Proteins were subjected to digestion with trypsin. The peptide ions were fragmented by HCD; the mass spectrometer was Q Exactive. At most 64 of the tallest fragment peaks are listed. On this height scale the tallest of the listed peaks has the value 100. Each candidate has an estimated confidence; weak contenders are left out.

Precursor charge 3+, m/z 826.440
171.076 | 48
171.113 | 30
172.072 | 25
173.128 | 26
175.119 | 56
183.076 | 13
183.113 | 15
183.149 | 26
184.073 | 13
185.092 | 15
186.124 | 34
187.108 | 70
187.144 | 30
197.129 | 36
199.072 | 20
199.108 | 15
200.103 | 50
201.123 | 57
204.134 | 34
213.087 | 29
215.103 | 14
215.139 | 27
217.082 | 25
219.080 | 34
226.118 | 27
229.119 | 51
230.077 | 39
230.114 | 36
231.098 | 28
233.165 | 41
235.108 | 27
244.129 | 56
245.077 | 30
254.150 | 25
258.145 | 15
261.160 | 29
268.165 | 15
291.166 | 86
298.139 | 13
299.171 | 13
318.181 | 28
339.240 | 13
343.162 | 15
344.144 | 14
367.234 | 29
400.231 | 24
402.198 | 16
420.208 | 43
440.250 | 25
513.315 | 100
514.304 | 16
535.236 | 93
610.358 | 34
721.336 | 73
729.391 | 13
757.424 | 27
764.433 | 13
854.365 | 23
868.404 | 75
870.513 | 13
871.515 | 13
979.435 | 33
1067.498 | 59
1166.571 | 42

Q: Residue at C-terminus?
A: Residue: lysine (K).

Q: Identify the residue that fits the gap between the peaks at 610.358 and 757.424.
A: Difference 147.066, in line with phenylalanine (F) (residue mass 147.068).

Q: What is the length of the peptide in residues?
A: Length: 23 residues.

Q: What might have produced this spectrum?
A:
#1 KDPVGLFLLDNVVAQFSVDESGK, very high

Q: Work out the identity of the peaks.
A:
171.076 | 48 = ?
171.113 | 30 = ?
172.072 | 25 = ?
173.128 | 26 = ?
175.119 | 56 = ?
183.076 | 13 = ?
183.113 | 15 = ?
183.149 | 26 = ?
184.073 | 13 = ?
185.092 | 15 = ?
186.124 | 34 = y_2-H2O
187.108 | 70 = y_2-NH3
187.144 | 30 = ?
197.129 | 36 = ?
199.072 | 20 = ?
199.108 | 15 = ?
200.103 | 50 = ?
201.123 | 57 = ?
204.134 | 34 = y_2
213.087 | 29 = ?
215.103 | 14 = ?
215.139 | 27 = ?
217.082 | 25 = ?
219.080 | 34 = ?
226.118 | 27 = b_2-H2O
229.119 | 51 = ?
230.077 | 39 = ?
230.114 | 36 = ?
231.098 | 28 = ?
233.165 | 41 = ?
235.108 | 27 = ?
244.129 | 56 = b_2
245.077 | 30 = ?
254.150 | 25 = int. PVG
258.145 | 15 = ?
261.160 | 29 = ?
268.165 | 15 = ?
291.166 | 86 = y_3
298.139 | 13 = ?
299.171 | 13 = int. VAQ
318.181 | 28 = int. GLF
339.240 | 13 = ?
343.162 | 15 = int. LDN
344.144 | 14 = int. VDE
367.234 | 29 = int. PVGL
400.231 | 24 = ?
402.198 | 16 = y_4-H2O
420.208 | 43 = y_4
440.250 | 25 = b_4
513.315 | 100 = ?
514.304 | 16 = int. PVGLF
535.236 | 93 = y_5
610.358 | 34 = b_6
721.336 | 73 = y_7
729.391 | 13 = ?
757.424 | 27 = b_7
764.433 | 13 = ?
854.365 | 23 = ?
868.404 | 75 = y_8
870.513 | 13 = b_8
871.515 | 13 = b_8 13C
979.435 | 33 = y_9-NH3
1067.498 | 59 = y_10
1166.571 | 42 = y_11

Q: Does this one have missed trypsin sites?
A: Yes, 1: after K1.